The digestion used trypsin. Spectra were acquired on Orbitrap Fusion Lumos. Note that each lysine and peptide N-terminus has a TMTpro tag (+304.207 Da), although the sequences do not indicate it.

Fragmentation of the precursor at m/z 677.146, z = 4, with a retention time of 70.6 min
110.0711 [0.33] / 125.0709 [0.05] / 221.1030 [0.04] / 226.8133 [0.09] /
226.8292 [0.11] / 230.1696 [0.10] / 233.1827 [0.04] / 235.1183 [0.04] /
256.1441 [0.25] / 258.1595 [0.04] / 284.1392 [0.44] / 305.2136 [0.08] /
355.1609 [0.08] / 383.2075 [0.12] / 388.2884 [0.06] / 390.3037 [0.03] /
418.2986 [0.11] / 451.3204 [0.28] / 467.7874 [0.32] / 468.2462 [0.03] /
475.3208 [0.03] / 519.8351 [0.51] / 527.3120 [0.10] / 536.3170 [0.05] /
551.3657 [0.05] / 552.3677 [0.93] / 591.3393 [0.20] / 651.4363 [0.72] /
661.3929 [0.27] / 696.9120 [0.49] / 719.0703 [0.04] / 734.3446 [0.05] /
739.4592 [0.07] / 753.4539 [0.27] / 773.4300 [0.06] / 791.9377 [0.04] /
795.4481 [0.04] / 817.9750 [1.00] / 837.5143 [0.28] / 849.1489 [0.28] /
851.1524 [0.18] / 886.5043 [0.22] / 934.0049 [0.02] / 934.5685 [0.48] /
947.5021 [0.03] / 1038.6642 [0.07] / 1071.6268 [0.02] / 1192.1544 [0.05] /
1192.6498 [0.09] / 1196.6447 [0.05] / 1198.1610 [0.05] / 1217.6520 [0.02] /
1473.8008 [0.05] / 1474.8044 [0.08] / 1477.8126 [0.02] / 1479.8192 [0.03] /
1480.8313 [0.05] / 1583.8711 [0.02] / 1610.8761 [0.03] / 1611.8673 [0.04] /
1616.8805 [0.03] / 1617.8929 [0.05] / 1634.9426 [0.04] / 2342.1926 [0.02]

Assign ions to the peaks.
110.0711 imm(H), 235.1183 HP internal, 256.1441 PW-CO internal, 284.1392 PW internal, 305.2136 intact tag, 355.1609 PGEA internal, 383.2075 PWV internal, 390.3037 a1, 418.2986 b1, 451.3204 y1, 467.7874 y5++, 468.2462 PGEAI internal, 475.3208 b2, 519.8351 b4++, 527.3120 y6-H2O++, 536.3170 y6++, 552.3677 y2, 591.3393 b11+++, 651.4363 y3, 661.3929 b7++, 696.9120 b8++, 753.4539 b9++, 817.9750 b10++, 837.5143 y4, 886.5043 b11++, 934.5685 y5, 1038.6642 b4, 1071.6268 y6, 1634.9426 b10

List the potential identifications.
LGMKPGEAIEHPWVTK
Probability: 99%

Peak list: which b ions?
b1, b2, b4, b7, b8, b9, b10 and b11.

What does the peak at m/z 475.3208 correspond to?
The peak at m/z 475.3208 comes from b2, that is, the first 2 residues (LG), charge 1+.

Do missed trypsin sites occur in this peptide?
No missed cleavages.